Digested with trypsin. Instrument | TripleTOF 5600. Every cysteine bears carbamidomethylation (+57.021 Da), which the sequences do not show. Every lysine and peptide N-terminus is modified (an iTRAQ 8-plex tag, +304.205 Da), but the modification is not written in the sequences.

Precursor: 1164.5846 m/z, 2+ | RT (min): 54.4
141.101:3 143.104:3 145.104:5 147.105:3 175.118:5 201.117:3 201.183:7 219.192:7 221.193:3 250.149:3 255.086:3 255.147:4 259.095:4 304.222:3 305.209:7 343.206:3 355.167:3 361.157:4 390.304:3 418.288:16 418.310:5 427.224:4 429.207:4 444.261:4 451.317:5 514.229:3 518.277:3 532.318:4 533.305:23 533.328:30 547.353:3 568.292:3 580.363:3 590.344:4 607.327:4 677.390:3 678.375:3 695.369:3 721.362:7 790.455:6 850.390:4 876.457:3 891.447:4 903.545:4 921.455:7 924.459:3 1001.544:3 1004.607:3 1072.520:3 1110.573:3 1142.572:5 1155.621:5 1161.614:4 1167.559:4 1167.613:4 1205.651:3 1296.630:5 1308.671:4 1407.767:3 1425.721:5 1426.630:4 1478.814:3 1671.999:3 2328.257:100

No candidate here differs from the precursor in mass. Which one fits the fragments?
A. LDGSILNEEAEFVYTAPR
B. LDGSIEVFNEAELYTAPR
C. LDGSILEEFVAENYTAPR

LDGSILEEFVAENYTAPR, candidate C.

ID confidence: high
Peak annotations:
175.118 → y(1)
343.206 → y(3)
444.261 → y(4)
607.327 → y(5)
721.362 → y(6)
850.390 → y(7)
921.455 → y(8)
1167.559 → y(10)
1296.630 → y(11)
533.328 → b(2)
590.344 → b(3)
677.390 → b(4)
790.455 → b(5)
903.545 → b(6)
1161.614 → b(8)
1407.767 → b(10)
1478.814 → b(11)
255.147 → y(2)-NH3
427.224 → y(4)-NH3
390.304 → a(1)
1155.621 → parent-H2O(2+)